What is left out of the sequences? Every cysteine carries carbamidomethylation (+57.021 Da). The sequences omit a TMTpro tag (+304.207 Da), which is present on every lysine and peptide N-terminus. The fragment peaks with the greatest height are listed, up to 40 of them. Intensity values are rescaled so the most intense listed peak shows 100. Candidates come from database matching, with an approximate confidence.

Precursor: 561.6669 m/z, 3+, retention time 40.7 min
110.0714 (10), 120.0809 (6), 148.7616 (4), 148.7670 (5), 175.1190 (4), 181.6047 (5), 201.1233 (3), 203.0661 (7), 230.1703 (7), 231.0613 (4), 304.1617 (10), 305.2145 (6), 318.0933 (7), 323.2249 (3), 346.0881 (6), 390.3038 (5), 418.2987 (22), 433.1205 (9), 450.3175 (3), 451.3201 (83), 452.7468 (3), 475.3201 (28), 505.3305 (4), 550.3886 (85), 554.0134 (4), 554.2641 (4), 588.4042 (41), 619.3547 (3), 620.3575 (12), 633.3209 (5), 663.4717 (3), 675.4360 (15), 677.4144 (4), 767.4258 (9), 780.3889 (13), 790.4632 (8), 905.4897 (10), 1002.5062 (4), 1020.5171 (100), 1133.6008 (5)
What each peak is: [(1020.5171, "b7"), (550.3886, "y2"), (451.3201, "y1"), (588.4042, "b3"), (475.3201, "b2"), (418.2987, "b1"), (675.4360, "b4"), (905.4897, "b6"), (433.1205, "int(SDDD)"), (790.4632, "b5"), (318.0933, "int(SDD)"), (203.0661, "int(SD)"), (305.2145, "cleaved tag"), (346.0881, "int(DDD)"), (1133.6008, "b8"), (390.3038, "a1"), (231.0613, "int(DD)"), (1002.5062, "b7-H2O"), (663.4717, "y3"), (201.1233, "int(LS)")]
Peptide matches:
  LGLSDDDIVK (0.99)
Mods: only the fixed ones
Formula: C62[13C]14H129N13[15N]4O24
Calculated monoisotopic mass: 1681.9747 Da
Precursor error: +2.4 ppm
Share of listed intensity explained: 79%
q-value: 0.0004
Precursor neutral mass: 1681.979 Da
Cleavage: one end was not made by the enzyme
Order not fixed by the main ion series: none

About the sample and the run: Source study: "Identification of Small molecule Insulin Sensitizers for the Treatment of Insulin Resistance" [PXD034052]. The biological material was derived from Mus musculus. Recorded for this sample: multiplex: pooled TMTpro-16plex channels of mixed experimental conditions. Proteolysis was carried out with trypsin. Instrument: Orbitrap Eclipse; fragmentation: HCD.